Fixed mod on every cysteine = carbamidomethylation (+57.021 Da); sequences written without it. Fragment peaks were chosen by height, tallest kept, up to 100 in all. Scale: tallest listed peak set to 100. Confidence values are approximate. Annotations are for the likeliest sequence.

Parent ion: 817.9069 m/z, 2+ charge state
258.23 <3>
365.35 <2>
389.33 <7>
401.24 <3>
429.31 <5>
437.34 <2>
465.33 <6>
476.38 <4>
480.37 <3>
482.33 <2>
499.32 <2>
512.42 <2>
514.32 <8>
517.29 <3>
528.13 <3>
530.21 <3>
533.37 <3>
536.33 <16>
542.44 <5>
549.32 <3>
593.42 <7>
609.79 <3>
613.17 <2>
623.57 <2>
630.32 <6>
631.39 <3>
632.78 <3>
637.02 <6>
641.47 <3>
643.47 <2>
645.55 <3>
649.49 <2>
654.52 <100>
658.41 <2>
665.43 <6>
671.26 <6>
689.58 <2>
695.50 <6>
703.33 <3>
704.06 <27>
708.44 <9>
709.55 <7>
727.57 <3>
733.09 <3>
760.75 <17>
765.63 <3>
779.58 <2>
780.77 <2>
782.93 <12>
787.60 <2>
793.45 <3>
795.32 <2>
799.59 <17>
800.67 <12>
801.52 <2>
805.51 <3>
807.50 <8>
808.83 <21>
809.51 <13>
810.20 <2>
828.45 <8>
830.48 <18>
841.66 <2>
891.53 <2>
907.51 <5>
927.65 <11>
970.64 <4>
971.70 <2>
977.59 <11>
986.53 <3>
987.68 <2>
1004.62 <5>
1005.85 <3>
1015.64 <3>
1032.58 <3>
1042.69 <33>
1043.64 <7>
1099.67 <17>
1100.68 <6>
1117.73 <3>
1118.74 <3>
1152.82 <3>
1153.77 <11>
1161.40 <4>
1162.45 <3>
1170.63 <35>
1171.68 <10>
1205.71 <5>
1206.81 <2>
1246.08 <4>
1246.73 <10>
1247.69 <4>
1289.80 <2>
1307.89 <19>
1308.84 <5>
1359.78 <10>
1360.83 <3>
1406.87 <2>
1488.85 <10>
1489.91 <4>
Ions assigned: 389.33 -> y3 +LEK; 536.33 -> y4 +F; 665.43 -> y5 +E; 828.45 -> y6 +Y; 927.65 -> y7 +V; 1042.69 -> y8 +D; 1170.63 -> y9 +Q; 1307.89 -> y10 +H; 654.52 -> y10^2+; 1406.87 -> y11 +V; 704.06 -> y11^2+; 760.75 -> y12^2+ +L; 465.33 -> b4; 593.42 -> b5 +Q; 708.44 -> b6 +D; 807.50 -> b7 +V; 970.64 -> b8 +Y; 1099.67 -> b9 +E; 1246.73 -> b10 +F; 1359.78 -> b11 +L; 1488.85 -> b12 +E; 258.23 -> y2-18; 1153.77 -> y9-17; 1289.80 -> y10-18; 437.34 -> a4; 779.58 -> a7; 808.83 -> parent-18^2+; 971.70 -> b8 iso1; 1043.64 -> y8 iso1; 1100.68 -> b9 iso1; 1171.68 -> y9 iso1; 1247.69 -> b10 iso1; 1308.84 -> y10 iso1; 1360.83 -> b11 iso1; 1489.91 -> b12 iso1
Best match: DLVHQDVYEFLEK [near certain, 99%]
Elemental formula: C75H111N17O24
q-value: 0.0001
Protein: Carboxylesterase (est, O32232)
Residues: 231-243
Precursor neutral mass: 1633.799 Da
Order not shown by the fragments: none

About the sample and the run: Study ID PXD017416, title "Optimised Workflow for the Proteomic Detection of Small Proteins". Sample source (organism): Bacillus subtilis subsp. subtilis str. 168. Sample details: strain: 168 trp+; material: cells; extract: trypsin digest; method: LTQ Orbitrap Elite, CID. Enzyme: trypsin. Fragmentation was done with CID. Fragment m/z values are accurate only to about 0.5.